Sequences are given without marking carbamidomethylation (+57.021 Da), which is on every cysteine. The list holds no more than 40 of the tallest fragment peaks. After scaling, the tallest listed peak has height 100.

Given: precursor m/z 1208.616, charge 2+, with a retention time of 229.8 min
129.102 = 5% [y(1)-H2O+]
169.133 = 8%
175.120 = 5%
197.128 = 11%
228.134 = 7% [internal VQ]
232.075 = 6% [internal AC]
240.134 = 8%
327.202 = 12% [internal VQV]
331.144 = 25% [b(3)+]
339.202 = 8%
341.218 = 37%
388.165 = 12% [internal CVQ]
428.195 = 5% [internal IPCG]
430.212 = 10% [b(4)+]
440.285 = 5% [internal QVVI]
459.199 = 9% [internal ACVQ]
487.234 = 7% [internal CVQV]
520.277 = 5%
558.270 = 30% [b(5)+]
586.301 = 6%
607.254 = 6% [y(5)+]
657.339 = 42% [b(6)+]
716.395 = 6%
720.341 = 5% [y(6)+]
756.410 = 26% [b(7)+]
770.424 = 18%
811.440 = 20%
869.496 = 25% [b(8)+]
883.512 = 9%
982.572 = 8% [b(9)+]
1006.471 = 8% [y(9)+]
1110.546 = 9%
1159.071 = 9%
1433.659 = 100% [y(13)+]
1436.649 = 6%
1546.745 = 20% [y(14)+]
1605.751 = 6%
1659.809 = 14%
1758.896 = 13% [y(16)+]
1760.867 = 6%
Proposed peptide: VACVQVVIIPCGITNALSEEDK selected as M+1
Estimated confidence: very likely
Modifications: only the fixed ones
Chemical formula: C103H175N27O35S2
Explained intensity: 67%
Protein: Bifunctional glutamate/proline--tRNA ligase (EPRS1, P07814)
Position in protein: 1299-1320
Protein's organism: Homo sapiens
Observed mass: 2415.217 Da (M+1 peak)
Order taken from the database: V1-C3, P10-I13, T14-A16, S18-K22

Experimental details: The sample was obtained from Homo sapiens. Sample conditions: material: cell line; strain: A2780. Proteins were subjected to digestion with trypsin. Ion dissociation was performed by HCD.